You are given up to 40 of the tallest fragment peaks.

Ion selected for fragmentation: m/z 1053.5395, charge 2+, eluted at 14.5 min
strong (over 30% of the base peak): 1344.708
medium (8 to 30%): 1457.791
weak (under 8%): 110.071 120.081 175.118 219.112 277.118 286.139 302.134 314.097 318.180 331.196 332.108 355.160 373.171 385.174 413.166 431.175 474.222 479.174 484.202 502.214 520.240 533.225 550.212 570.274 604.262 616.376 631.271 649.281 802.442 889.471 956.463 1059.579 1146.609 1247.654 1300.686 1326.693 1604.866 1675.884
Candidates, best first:
#1 ESDVAFIPTSGLSGENLITR, almost certain, 99%
Modifications: none
Calculated monoisotopic mass: 2105.0641 Da
Precursor error: +0.2 ppm
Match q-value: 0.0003
Order not shown by the fragments: E1-D3, G11-L12, G14-E15, N16-T19
Assigned peaks: 175.118 = y1, 616.376 = y5, 802.442 = y7, 889.471 = y8, 1059.579 = y10, 1146.609 = y11, 1247.654 = y12, 1344.708 = y13, 1457.791 = y14, 1604.866 = y15, 1675.884 = y16, 332.108 = b3, 431.175 = b4, 502.214 = b5, 649.281 = b6, 1326.693 = y13-H2O, 314.097 = b3-H2O, 413.166 = b4-H2O, 484.202 = b5-H2O, 631.271 = b6-H2O, 474.222 = a5, 219.112 = int. AF, 286.139 = int. DVA, 302.134 = int. SDV, 318.180 = int. VAF, 373.171 = int. SDVA, 120.081 = immonium F

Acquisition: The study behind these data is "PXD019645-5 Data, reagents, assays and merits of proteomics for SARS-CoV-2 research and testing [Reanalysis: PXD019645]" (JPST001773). Cleaved with trypsin. The mass spectrometer used for acquisition was Orbitrap Fusion Lumos.